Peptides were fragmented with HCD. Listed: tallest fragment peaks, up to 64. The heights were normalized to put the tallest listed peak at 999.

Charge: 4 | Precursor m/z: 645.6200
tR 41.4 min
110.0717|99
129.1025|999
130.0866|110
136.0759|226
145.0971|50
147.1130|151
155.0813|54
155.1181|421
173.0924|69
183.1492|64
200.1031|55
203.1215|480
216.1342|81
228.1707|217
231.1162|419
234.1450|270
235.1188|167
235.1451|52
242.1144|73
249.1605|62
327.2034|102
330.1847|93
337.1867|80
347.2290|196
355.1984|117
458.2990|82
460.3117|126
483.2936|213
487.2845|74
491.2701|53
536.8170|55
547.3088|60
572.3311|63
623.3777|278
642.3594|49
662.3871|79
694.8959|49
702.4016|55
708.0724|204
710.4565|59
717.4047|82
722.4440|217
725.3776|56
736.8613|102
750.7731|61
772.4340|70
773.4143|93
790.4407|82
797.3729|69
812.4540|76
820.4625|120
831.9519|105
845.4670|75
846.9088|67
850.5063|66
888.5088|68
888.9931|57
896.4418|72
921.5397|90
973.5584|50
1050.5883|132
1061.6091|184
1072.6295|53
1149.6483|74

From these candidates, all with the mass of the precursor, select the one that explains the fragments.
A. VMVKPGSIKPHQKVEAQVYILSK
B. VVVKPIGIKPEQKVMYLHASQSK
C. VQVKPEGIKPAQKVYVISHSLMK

Which one? A, VMVKPGSIKPHQKVEAQVYILSK. How many b and y ions does each candidate match? 17 for A, 2 for B and 3 for C.

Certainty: fairly high, 90%
Annotated peaks:
immonium H	110.0717
y1-H2O	129.1025
y1-NH3	130.0866
immonium Y	136.0759
y1	147.1130
internal PG	155.0813
internal AQ	200.1031
a2	203.1215
y2-H2O	216.1342
internal VK	228.1707
b2	231.1162
y2	234.1450
internal PH	235.1188
internal PGS	242.1144
b3	330.1847
y3	347.2290
internal PGSI	355.1984
y4	460.3117
internal PGSIK	483.2936
internal KPHQ	491.2701
y14^3	547.3088
y5	623.3777
y12-NH3^2	694.8959
y19^3	708.0724
y6	722.4440
y20^3	750.7731
y14^2	820.4625
y7	850.5063
y8	921.5397
y9	1050.5883
y19^2	1061.6091
y10	1149.6483